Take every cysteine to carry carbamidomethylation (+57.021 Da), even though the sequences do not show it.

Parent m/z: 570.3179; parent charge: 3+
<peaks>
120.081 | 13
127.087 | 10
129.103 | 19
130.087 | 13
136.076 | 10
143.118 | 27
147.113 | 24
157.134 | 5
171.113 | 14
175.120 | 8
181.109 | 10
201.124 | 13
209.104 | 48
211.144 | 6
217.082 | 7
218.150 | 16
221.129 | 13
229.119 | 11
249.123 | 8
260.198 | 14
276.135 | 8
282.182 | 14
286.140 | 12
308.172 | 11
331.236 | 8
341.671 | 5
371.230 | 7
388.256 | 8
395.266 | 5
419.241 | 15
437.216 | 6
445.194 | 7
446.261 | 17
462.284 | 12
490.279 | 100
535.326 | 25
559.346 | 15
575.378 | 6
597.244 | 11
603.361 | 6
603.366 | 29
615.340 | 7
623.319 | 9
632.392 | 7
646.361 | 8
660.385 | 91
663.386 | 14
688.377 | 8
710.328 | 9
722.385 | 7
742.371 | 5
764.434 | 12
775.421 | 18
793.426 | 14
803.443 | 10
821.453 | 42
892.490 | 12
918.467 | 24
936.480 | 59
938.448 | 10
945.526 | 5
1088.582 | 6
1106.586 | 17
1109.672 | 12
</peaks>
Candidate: HAPLAIGLDGTQFQLK
Reliability: almost certain, 99%
Molecular formula: C78H125N21O22
Intensity explained: 70%
Bond coverage: 13 of 15
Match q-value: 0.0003
From protein: D-amino acid dehydrogenase (dadA, A0A7H8UG41)
Position in protein: 72-87
Protein's organism: Enterobacter cloacae
Residues the ladder does not order: H1-A2, P3-L4
Ions assigned:
120.081	F immonium
129.103	y1-H2O
130.087	y1-NH3
143.118	internal IG-CO
147.113	y1
171.113	internal IG
181.109	a2
201.124	internal LD-CO
209.104	b2
211.144	internal PL
229.119	internal LD
260.198	y2
276.135	internal QF
282.182	internal APL
286.140	internal GLD
371.230	y3-NH3
388.256	y3
395.266	internal PLAI
419.241	b4
462.284	a5
490.279	b5
535.326	y4
603.361	b6
632.392	a7
646.361	y5-NH3
660.385	b7
663.386	y5
764.434	y6
803.443	y7-H2O
821.453	y7
918.467	y8-H2O
936.480	y8
945.526	b10
1088.582	y10-H2O
1106.586	y10

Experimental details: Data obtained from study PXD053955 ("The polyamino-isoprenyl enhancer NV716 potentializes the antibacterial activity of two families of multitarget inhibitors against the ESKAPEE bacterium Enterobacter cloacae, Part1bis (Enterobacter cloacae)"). Sample source (organism): Enterobacter cloacae. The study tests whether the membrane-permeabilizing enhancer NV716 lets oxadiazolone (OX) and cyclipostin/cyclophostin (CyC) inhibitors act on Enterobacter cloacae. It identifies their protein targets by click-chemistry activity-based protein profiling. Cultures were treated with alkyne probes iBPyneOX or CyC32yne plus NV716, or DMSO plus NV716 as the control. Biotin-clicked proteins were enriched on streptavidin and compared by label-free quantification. The sample: strain: ATCC 23355; material: cell lysate; extract: streptavidin enrichment of click-labelled proteins. Digestion was done with trypsin. Mass spectrometer: Q Exactive Plus. Note that fragments of known charge are reported as if singly charged.